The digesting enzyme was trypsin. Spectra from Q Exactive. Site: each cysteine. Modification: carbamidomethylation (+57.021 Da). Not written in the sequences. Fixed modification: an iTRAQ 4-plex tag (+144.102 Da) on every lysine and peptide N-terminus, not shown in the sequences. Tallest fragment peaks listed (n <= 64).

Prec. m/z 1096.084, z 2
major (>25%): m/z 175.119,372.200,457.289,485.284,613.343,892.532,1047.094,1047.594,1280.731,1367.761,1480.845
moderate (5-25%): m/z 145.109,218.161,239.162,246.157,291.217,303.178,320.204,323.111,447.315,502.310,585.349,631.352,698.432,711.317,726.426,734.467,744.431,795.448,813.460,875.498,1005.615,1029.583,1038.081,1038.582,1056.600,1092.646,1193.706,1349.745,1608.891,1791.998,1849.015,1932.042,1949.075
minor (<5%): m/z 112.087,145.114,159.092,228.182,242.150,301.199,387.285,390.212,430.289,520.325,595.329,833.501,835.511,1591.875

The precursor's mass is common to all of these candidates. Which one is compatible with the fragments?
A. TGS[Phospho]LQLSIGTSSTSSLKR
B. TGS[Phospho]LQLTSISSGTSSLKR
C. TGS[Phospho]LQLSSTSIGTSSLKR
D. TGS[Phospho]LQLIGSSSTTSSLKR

C, peptide TGS[Phospho]LQLSSTSIGTSSLKR. Matched ions (b and y): 11 for A, 11 for B, 15 for C and 10 for D.

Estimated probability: 0.99
Peaks accounted for: immonium R-17 = 112.087; tag ion = 145.109; y1 = 175.119; a1 = 218.161; internal LQ = 242.150; b1 = 246.157; b2 = 303.178; b3-98 = 372.200; y2-17 = 430.289; y2 = 447.315; b4-98 = 485.284; b5-98 = 613.343; b5 = 711.317; b6-98 = 726.426; y5 = 734.467; b7-98 = 813.460; y6 = 835.511; y7-17 = 875.498; y7 = 892.532; y8 = 1005.615; parent-98^2+ = 1047.094; parent-98^2+ iso1 = 1047.594; y9 = 1092.646; y10 = 1193.706; y11 = 1280.731; y12-18 = 1349.745; y12 = 1367.761; y13 = 1480.845; y14-17 = 1591.875; y14 = 1608.891